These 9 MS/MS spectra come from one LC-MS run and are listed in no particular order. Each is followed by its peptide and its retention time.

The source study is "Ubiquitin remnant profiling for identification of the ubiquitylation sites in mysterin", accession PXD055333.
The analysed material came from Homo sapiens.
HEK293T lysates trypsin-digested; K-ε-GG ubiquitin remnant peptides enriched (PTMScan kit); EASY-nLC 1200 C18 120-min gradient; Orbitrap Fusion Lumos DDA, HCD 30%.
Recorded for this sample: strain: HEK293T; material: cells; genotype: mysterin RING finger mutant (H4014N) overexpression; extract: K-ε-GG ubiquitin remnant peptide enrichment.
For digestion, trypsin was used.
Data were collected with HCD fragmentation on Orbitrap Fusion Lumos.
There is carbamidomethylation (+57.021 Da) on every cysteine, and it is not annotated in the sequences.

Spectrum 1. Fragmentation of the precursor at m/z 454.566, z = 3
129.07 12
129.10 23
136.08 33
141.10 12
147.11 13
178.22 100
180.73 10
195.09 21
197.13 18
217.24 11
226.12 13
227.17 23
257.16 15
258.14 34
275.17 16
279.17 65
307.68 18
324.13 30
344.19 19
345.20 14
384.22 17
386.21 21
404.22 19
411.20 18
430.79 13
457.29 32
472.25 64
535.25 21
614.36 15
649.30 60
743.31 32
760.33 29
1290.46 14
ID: TK[GG]QIQNMEQK [0.99]
Ions assigned: b3 472.25; y5 649.30; y2-NH3 258.14; y6-NH3 760.33; y1-H2O 129.10; y4 535.25; y3-H2O 386.21; b2 344.19; y3 404.22; y2 275.17; y2-H2O 257.16; y1 147.11
tR = 34.5 min

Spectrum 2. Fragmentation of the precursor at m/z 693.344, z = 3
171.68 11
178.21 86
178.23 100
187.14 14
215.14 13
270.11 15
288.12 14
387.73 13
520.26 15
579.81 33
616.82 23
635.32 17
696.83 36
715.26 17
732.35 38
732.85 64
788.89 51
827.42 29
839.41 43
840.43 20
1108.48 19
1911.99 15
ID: ESALTLACYK[GG]GHLDMVR [0.99]
Ions assigned: y11^2+ isotope 732.85; y12^2+ 788.89; y13^2+ 839.41; y11^2+ 732.35; y10^2+ 696.83; y7 827.42; y9^2+ 616.82; b3-H2O 270.11; y4 520.26; b3 288.12
tR = 67.0 min

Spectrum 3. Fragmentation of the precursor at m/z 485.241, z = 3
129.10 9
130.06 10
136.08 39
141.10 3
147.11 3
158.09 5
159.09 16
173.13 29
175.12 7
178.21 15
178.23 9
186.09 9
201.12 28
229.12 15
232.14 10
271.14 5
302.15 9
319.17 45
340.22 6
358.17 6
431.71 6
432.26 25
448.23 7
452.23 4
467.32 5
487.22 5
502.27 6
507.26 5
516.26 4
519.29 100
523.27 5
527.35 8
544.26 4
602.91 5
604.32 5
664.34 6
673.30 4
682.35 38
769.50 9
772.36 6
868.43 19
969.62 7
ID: VEDK[GG]WYSLSGR [0.99]
Ions assigned: y5 519.29; y3 319.17; Y immonium 136.08; y6 682.35; a2 201.12; y4 432.26; y7 868.43; W immonium 159.09; b2 229.12; y2 232.14; y3-NH3 302.15; y1 175.12; b5 772.36; y6-H2O 664.34; internal-DK[GG] 358.17; y1-NH3 158.09; internal-EDK[GG]W 673.30
tR = 55.4 min

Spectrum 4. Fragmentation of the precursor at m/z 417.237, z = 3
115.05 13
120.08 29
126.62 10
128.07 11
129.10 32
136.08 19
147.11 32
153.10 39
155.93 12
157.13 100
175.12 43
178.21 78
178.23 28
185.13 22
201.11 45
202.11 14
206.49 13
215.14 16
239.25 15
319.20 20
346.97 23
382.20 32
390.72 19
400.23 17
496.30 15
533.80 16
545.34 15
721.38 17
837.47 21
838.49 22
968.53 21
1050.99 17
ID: AIPMYK[GG]IATK [0.98]
Ions assigned: a2 157.13; y1-H2O 129.10; y1 147.11; b2 185.13; y6 837.47; y7 968.53; y3 319.20; Y immonium 136.08
tR = 53.2 min

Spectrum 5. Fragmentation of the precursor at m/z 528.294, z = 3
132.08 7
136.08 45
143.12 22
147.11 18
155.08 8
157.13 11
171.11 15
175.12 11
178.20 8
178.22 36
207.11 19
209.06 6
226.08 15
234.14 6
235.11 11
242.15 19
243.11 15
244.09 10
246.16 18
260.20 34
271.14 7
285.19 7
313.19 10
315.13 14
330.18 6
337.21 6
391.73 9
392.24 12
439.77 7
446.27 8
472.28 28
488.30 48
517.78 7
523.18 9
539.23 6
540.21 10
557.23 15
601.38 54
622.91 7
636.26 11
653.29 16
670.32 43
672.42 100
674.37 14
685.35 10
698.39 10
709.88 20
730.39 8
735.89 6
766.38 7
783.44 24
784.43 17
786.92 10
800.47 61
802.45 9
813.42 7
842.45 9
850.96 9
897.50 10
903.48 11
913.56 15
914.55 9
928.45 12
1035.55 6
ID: NQNEALLQAIK[GG]AR [0.99]
Ions assigned: y5 672.42; y6 800.47; y4 601.38; y3 488.30; b6 670.32; y6-NH3 783.44; internal-LQ 242.15; y2 246.16; b6-NH3 653.29; b5 557.23; b2 243.11; b2-NH3 226.08; y7 913.56; internal-NEA 315.13; y1 175.12; internal-LQA 313.19; internal-NE 244.09; b7-NH3 766.38
tR = 59.7 min

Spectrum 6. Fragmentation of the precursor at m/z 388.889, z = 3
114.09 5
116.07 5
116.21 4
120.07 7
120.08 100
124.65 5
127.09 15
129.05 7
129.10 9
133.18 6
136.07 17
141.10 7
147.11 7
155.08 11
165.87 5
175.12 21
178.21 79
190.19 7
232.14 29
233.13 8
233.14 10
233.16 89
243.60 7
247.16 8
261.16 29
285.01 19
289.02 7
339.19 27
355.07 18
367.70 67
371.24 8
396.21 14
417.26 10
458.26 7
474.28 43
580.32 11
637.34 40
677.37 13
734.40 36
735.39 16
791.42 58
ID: LFLGPYK[GG]GR [0.99]
Ions assigned: F immonium 120.08; a2 233.16; y5^2+ 367.70; y6 791.42; y3 474.28; y4 637.34; y5 734.40; b2 261.16; y2 232.14; y1 175.12; Y immonium 136.07; internal-GP-CO 127.09; y6^2+ 396.21; internal-GP 155.08; b7-H2O^2+ 458.26
tR = 53.3 min

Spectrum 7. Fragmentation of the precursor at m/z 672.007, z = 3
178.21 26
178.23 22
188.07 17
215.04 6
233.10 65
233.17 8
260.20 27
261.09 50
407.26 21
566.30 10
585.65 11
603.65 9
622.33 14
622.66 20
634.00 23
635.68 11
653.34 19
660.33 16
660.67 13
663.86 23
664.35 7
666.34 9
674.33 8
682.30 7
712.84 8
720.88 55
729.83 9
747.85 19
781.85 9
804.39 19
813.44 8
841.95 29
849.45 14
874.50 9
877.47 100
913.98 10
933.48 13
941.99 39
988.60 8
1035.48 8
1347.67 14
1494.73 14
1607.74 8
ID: MEAK[GG]NSYVRDDAIFIK [0.99]
Ions assigned: y14^2+ 877.47; a2 233.10; y12^2+ 720.88; b2 261.09; y15^2+ 941.99; y13^2+ 841.95; y2 260.20; y11^2+ 663.86; y3 407.26; b13^2+ 804.39; b12^2+ 747.85; y15-NH3^2+ 933.48; precursor-NH3^3+ 666.34; b13 1607.74
tR = 59.3 min

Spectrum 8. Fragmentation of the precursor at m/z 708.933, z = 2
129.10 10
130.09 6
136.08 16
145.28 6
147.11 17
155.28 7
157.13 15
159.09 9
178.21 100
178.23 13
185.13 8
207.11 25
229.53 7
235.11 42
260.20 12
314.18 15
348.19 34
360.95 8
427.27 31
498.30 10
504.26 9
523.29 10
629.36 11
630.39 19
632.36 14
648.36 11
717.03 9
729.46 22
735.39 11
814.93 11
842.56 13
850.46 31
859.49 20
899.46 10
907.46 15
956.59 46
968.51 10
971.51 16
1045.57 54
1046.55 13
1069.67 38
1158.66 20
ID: AYILNLVK[GG]QIK [0.99]
Ions assigned: y7 956.59; b2 235.11; y8 1069.67; b3 348.19; a2 207.11; y5 729.46; y4 630.39; y1 147.11; Y immonium 136.08; y2 260.20; y1-H2O 129.10; y1-NH3 130.09
tR = 73.3 min

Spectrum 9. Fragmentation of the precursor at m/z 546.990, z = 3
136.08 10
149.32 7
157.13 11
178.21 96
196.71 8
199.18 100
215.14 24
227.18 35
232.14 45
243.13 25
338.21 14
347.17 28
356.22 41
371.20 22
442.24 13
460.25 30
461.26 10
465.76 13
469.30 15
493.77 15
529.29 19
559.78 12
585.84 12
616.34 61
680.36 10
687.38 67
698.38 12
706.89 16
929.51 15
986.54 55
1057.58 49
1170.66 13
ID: LIELLAGK[GG]AGVLDGR [0.99]
Ions assigned: a2 199.18; y7 687.38; y6 616.34; y9 986.54; y10 1057.58; y2 232.14; b3 356.22; b2 227.18; y4 460.25; y3 347.17; internal-IE 243.13; internal-IE-CO 215.14; internal-AGK[GG] 371.20; y10^2+ 529.29; y13^2+ 706.89; y8 929.51; y9^2+ 493.77; b4 469.30; b3-H2O 338.21; y4-H2O 442.24; y11 1170.66; y11^2+ 585.84; y13-NH3^2+ 698.38
tR = 76.7 min